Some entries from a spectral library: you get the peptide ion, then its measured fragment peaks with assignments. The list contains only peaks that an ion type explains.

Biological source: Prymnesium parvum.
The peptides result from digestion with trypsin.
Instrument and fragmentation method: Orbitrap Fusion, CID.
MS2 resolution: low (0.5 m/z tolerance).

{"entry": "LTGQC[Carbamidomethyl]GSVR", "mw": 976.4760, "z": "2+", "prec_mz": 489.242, "ions": {"175.14": [6, "y1"], "187.15": [17, "a2"], "215.18": [25, "b2"], "254.13": [4, "b3-18"], "274.22": [5, "y2"], "353.69": [2, "y6^2+"], "361.24": [4, "y3"], "382.18": [18, "y7^2+ or b4-18"], "400.23": [11, "b4"], "418.30": [21, "y4"], "432.75": [28, "y8^2+"], "480.33": [95, "parent-18^2+"], "560.24": [5, "b5"], "578.33": [38, "y5"], "706.35": [6, "y6"], "763.38": [100, "y7"], "803.37": [3, "b8"], "864.44": [8, "y8"]}}
ID confidence: 99%

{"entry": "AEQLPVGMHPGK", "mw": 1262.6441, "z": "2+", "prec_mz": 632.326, "ions": {"201.08": [4, "b2"], "301.22": [17, "y3"], "329.21": [33, "b3"], "414.23": [5, "a4"], "438.23": [7, "y4"], "442.27": [23, "b4"], "468.28": [2, "y9^2+"], "532.33": [6, "y10^2+"], "569.46": [4, "y5"], "623.30": [9, "parent-18^2+"], "626.26": [8, "y6"], "725.25": [3, "y7"], "822.48": [100, "y8"], "823.36": [2, "y8 isotope"], "826.44": [6, "b8"], "935.52": [13, "y9"], "963.48": [19, "b9"], "1063.56": [4, "y10"]}}
ID confidence: 99%

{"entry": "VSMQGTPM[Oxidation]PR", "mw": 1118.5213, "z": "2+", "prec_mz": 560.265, "ions": {"175.19": [5, "y1"], "272.23": [11, "y2"], "300.14": [9, "b3-18"], "429.15": [3, "b4-17"], "446.19": [22, "b4"], "467.20": [31, "y8^2+"], "503.24": [8, "b5"], "510.74": [5, "y9^2+"], "516.31": [69, "y4"], "551.24": [100, "parent-18^2+"], "586.21": [11, "b6-18"], "604.27": [17, "b6"], "617.28": [13, "y5"], "656.35": [4, "y6-18"], "674.38": [47, "y6"], "802.37": [17, "y7"], "830.39": [3, "b8-18"], "848.38": [5, "b8"], "933.42": [5, "y8"], "945.40": [4, "b9"]}}
ID confidence: 99%

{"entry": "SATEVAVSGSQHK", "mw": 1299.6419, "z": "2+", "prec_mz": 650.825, "ions": {"371.16": [17, "b4-18"], "460.30": [33, "a5"], "470.19": [27, "b5-18"], "499.06": [34, "y4"], "538.15": [29, "y5-18"], "541.24": [74, "b6-18"], "556.32": [65, "y5"], "557.15": [23, "y5 isotope"], "559.20": [53, "b6"], "560.24": [20, "b6 isotope"], "571.77": [33, "y11^2+"], "607.56": [31, "y12^2+"], "641.85": [74, "parent-18^2+"], "643.18": [90, "y6"], "724.46": [36, "y7-18"], "742.38": [55, "y7"], "743.53": [17, "y7 isotope"], "745.31": [21, "b8"], "813.42": [100, "y8"], "814.42": [27, "y8 isotope"], "912.56": [23, "y9"], "1154.36": [19, "b12"]}}
ID confidence: 99%

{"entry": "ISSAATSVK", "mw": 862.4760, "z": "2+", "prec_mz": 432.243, "ions": {"173.19": [10, "a2"], "183.20": [4, "b2-18"], "201.10": [22, "b2"], "246.19": [14, "y2"], "270.18": [3, "b3-18"], "323.21": [10, "y7-18^2+"], "341.04": [10, "b4-18"], "412.26": [12, "b5-18"], "423.72": [40, "parent-18^2+"], "424.19": [100, "parent-17^2+"], "505.26": [6, "y5"], "618.44": [3, "b7"], "646.37": [3, "y7-17"], "663.40": [17, "y7"], "750.47": [3, "y8"]}}
ID confidence: 95%

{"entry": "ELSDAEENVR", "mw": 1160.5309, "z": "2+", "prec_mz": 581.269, "ions": {"175.20": [24, "y1"], "215.15": [19, "a2"], "225.06": [10, "b2-18"], "243.13": [18, "b2"], "274.21": [32, "y2"], "312.16": [14, "b3-18"], "330.07": [5, "b3"], "388.25": [51, "y3"], "389.22": [11, "y3 isotope"], "417.21": [5, "a4"], "427.23": [48, "b4-18"], "428.10": [11, "b4-18 isotope"], "445.09": [5, "b4"], "460.23": [26, "y8^2+"], "498.26": [80, "b5-18"], "516.40": [10, "b5"], "517.31": [100, "y4"], "518.33": [22, "y4 isotope"], "572.29": [76, "parent-18^2+"], "627.22": [39, "b6-18"], "645.20": [6, "b6"], "646.33": [93, "y5"], "717.37": [43, "y6"], "718.22": [11, "y6 isotope"], "756.35": [11, "b7-18"], "757.26": [5, "b7-18 isotope"], "832.43": [21, "y7"], "833.36": [6, "y7 isotope"], "919.46": [58, "y8"], "920.43": [23, "y8 isotope"], "969.51": [25, "b9-18"], "987.53": [9, "b9"]}}
ID confidence: 99%